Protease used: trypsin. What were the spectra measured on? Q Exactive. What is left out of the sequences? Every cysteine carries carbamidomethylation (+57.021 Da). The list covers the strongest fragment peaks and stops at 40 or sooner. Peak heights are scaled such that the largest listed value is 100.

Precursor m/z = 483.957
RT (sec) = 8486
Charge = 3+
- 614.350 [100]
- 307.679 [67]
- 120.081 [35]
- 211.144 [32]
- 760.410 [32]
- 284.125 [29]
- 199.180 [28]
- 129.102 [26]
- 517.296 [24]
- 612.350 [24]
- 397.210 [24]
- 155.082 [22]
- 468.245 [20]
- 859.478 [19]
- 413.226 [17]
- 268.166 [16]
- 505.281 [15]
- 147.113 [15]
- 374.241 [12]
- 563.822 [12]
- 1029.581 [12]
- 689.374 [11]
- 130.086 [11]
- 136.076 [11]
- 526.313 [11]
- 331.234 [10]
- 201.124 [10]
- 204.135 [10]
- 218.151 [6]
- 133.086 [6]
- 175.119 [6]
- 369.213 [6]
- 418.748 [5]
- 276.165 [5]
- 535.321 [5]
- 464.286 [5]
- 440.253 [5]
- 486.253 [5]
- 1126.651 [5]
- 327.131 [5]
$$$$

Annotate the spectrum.
175.119 (y1 +R), 276.165 (y2 +T), 413.226 (y3 +H), 526.313 (y4 +L), 689.374 (y5 +Y), 760.410 (y6 +A), 859.478 (y7 +V), 1029.581 (y9 +GL), 563.822 (y10(2+) +P), 612.350 (y11(2+) +P), 199.180 (a2), 268.166 (internal-PGL), 464.286 (internal-PPGLV), 535.321 (internal-PPGLVA), 136.076 (Imm-Y)

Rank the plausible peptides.
ILPPGLVAYLHTR
Confidence: 0.99
Alternatives: none

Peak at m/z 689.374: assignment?
The ion at m/z 689.374 is y5, corresponding to the last 5 residues (YLHTR), charge 1+.

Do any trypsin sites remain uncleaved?
None were missed.

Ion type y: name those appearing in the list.
y1, y2, y3, y4, y5, y6, y7, y9, y10 and y11.